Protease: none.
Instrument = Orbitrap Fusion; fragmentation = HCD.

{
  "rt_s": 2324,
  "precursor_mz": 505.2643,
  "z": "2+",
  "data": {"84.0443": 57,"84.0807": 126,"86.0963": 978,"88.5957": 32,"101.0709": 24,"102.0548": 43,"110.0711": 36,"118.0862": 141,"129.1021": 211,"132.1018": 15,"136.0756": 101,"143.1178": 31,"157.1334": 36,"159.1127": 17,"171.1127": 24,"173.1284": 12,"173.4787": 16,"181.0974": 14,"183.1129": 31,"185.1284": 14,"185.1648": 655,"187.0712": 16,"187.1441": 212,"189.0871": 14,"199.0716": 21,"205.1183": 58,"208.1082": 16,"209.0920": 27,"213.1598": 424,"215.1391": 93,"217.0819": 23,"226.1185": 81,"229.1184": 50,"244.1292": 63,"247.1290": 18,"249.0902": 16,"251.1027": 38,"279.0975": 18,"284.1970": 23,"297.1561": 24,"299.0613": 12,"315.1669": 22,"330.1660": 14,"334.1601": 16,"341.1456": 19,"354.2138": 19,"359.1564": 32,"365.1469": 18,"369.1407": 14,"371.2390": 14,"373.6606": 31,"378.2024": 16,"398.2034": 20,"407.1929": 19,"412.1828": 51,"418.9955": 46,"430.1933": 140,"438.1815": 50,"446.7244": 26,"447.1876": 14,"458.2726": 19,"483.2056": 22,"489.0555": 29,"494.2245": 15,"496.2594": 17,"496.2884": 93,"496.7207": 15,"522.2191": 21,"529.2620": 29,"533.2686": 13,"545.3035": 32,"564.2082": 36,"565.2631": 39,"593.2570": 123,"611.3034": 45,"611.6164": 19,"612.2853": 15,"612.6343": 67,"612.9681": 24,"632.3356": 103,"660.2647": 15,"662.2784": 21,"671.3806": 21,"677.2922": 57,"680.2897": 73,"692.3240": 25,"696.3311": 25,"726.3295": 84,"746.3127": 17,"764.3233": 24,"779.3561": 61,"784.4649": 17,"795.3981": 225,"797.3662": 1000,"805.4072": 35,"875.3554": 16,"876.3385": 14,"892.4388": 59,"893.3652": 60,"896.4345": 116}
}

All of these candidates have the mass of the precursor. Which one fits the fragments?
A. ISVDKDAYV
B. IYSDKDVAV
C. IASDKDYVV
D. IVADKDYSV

D. Matched b and y ions: 4 for A, 4 for B, 5 for C and 12 for D.

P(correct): 0.99
Explained peaks: 797.37: y7, 86.10: imm L/I, 185.16: a2, 213.16: b2, 118.09: y1, 430.19: ADKD internal, 84.08: imm K-NH3, 896.43: y8, 136.08: imm Y, 726.33: y6, 244.13: DK internal, 779.36: y7-H2O, 892.44: b8, 205.12: y2, 611.30: y5, 251.10: YS internal, 805.41: b7, 359.16: DKD internal, 143.12: VA-CO internal, 446.72: b8^2+, 171.11: VA internal, 284.20: b3, 483.21: y4, 315.17: ADK internal, 522.22: DKDY internal, 407.19: KDY internal, 279.10: DY internal, 496.26: precursor-H2O^2+, 187.07: AD internal, 494.22: KDYS internal
Likely co-fragmented peptide: TM(ox)NSNLSEV, 2+, precursor 505.73. Ions: 247.13: y2, 249.09: b2, 334.16: y3, 564.21: b5, 677.29: b6, 764.32: b7, 893.37: b8